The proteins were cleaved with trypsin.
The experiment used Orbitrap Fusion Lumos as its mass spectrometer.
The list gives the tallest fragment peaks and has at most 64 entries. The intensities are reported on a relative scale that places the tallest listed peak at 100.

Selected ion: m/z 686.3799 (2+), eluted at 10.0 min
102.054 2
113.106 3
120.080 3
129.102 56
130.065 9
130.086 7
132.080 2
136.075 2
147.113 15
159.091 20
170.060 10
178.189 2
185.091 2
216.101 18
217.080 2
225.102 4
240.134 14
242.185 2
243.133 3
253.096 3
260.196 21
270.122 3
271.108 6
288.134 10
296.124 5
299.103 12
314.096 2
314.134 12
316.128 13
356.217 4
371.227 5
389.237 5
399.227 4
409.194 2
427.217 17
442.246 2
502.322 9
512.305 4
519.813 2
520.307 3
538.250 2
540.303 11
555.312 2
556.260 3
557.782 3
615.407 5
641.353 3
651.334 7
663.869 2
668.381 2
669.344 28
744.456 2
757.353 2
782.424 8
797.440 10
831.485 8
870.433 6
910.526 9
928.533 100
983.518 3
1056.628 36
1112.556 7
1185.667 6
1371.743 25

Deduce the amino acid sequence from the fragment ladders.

Converting the precursor at m/z 686.3799 (2+) to neutral mass gives 1370.745 Da.

The y-ion series, read from the C-terminus, with a start of 19.018 (water plus a proton):
y1 147.113: +128.095 = K
y2 260.196: +113.083 = L/I
y3 389.237: +129.041 = E
y4 502.322: +113.085 = L/I
y5 615.407: +113.085 = L/I
y6 744.456: +129.049 = E
y7 831.485: +87.029 = S
y8 928.533: +97.048 = P
y9 1056.628: +128.095 = K
y10 1185.667: +129.039 = E
Subtract the last y ion from the whole peptide (MH+): 186.09 = W

Reading the b ions from the N-terminus, with a proton (1.007) as the start:
b2 316.128: +315.121 = a gap that fits E + W (order open)
b? 757.353: +441.225 = an open gap
b? 870.433: +113.080 = L/I
b? 983.518: +113.085 = L/I
b? 1112.556: +129.038 = E
Delta (MH+ - H2O - last b): 241.19 = a gap that fits K + L/I (order open)

The peptide assignment is WEKPSEILEIK, for which the calculated mass is 1370.745 Da. Telling L from I takes more than these masses.

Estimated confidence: 0.99
Assignments: {"y8+": 928.533, "y1-H2O+": 129.102, "y9+": 1056.628, "int(PSEILE)": 669.344, "parent+": 1371.743, "y2+": 260.196, "W immonium": 159.091, "int(PSEI)": 427.217, "y1+": 147.113, "b2+": 316.128, "int(PSE)": 314.134, "int(PSEIL)": 540.303, "a2+": 288.134, "y4+": 502.322, "y8-H2O+": 910.526, "y7+": 831.485, "y1-NH3+": 130.086, "b9+": 1112.556, "y10+": 1185.667, "b7+": 870.433, "int(PSE-H2O)": 296.124, "y3-H2O+": 371.227, "y5+": 615.407, "y3+": 389.237, "int(EIL)": 356.217, "int(EI)": 243.133, "b8+": 983.518, "y9-NH3++": 520.307, "int(PS)": 185.091, "y9-H2O++": 519.813, "E immonium": 102.054, "y2-H2O+": 242.185, "y6+": 744.456, "int(SE)": 217.080, "b6+": 757.353}